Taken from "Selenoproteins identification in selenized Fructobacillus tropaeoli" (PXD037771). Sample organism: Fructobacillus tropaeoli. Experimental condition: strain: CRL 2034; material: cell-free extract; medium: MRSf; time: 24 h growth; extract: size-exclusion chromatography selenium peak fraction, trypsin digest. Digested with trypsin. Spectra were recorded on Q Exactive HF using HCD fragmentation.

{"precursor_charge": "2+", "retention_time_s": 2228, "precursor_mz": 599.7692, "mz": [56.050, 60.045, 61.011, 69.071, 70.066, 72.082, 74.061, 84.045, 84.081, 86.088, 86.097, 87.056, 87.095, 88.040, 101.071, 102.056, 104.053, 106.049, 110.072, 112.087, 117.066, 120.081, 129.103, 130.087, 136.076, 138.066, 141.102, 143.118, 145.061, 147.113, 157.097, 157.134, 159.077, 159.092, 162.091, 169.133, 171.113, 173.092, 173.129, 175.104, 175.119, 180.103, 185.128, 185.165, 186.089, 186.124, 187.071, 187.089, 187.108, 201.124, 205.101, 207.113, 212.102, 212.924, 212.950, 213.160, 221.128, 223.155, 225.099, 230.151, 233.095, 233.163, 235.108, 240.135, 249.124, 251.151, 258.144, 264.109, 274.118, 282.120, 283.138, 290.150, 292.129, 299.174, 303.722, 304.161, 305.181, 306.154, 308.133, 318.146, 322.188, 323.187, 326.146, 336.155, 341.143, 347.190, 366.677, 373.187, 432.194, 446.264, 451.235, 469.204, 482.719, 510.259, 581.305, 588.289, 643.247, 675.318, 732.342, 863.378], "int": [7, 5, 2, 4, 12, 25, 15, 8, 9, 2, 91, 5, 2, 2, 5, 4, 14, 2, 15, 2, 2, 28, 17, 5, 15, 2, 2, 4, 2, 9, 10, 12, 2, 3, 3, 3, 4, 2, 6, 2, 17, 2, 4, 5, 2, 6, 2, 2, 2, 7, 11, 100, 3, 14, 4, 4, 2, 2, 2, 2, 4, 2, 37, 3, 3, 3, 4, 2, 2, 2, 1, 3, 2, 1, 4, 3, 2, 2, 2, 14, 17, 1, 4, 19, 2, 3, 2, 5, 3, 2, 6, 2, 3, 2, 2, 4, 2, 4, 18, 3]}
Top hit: SFTMGSHEFR [0.99]
Mods: none
Formula: C52H75N15O16S
Mass error: +0.1 ppm
Intensity explained: 49%
Observed mass: 1197.524 Da
Order not shown by the fragments: S1-F2
Labelled peaks: y1 175.119 | y2 322.188 | y3 451.235 | y4 588.289 | y5 675.318 | y6 732.342 | y6++ 366.677 | y7 863.378 | y7++ 432.194 | y8++ 482.719 | b2 235.108 | b3 336.155 | b3-H2O 318.146 | a1 60.045 | a2 207.113 | int. GS-CO 117.066 | int. GS 145.061 | int. TM-CO 205.101 | int. FT-CO 221.128 | int. SH 225.099 | int. TM 233.095 | int. FT 249.124 | int. GSH-H2O 264.109 | int. GSH 282.120 | immonium T 74.061 | immonium E-H2O 84.045 | immonium E 102.056 | immonium M 104.053 | immonium H 110.072 | immonium R-NH3 112.087 | immonium F 120.081